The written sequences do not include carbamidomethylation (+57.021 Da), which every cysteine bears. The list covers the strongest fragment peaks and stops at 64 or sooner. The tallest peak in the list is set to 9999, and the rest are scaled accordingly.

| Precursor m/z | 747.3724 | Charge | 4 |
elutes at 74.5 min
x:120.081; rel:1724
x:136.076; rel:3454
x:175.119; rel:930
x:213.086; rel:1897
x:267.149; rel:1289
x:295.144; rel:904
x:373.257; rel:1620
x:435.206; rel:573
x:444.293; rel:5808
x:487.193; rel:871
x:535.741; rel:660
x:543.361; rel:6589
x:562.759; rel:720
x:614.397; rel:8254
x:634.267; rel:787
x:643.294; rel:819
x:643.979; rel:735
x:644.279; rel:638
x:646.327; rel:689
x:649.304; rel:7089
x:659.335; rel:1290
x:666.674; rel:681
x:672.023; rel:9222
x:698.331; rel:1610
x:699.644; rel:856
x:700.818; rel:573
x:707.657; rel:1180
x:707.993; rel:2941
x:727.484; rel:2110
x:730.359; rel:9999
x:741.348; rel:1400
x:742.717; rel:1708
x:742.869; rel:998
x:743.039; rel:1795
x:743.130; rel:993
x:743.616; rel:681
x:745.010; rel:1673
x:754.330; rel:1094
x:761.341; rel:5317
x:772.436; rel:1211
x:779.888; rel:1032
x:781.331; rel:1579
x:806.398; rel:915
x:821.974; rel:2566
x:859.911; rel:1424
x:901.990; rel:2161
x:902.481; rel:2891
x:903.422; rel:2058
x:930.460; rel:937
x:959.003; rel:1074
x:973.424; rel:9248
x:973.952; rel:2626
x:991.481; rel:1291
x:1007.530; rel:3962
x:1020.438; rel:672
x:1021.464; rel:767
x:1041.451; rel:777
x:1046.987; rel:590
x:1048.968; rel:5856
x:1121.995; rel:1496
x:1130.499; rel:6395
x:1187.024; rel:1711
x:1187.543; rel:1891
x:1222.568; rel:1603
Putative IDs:
  KSQQSSDPDPNCVDRPVEGYLAVAVVR, almost certain, 99%
Modifications: only the fixed ones | Chemical formula: C126H204N38O44S | Matched intensity: 58% | Protein: Lactotransferrin (LTF, P02788) | Location: 435-461 | Neutral mass: 2985.460 Da | Order taken from the database: K1-D7, P8-D9, D14-G19
Assigned peaks: 136.076 (imm(Y)), 175.119 (y1), 213.086 (internal DP), 373.257 (y3), 444.293 (y4), 535.741 (b10++), 543.361 (y5), 614.397 (y6), 659.335 (internal PVEGYL), 672.023 (y18+++), 699.644 (b19+++), 727.484 (y7), 742.717 (y20+++), 742.869 (precursor-H2O++++), 761.341 (b7), 772.436 (y14++), 821.974 (y15++), 901.990 (y16++), 959.003 (y17++), 973.424 (b9), 1007.530 (y18++), 1048.968 (b19++), 1121.995 (b20-NH3++), 1130.499 (b20++), 1222.568 (b22++)

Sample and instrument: The origin of the sample is Homo sapiens. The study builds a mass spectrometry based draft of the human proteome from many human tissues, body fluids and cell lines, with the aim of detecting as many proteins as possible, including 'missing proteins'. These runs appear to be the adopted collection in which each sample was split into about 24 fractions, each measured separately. Tandem mass spectra were obtained by HCD.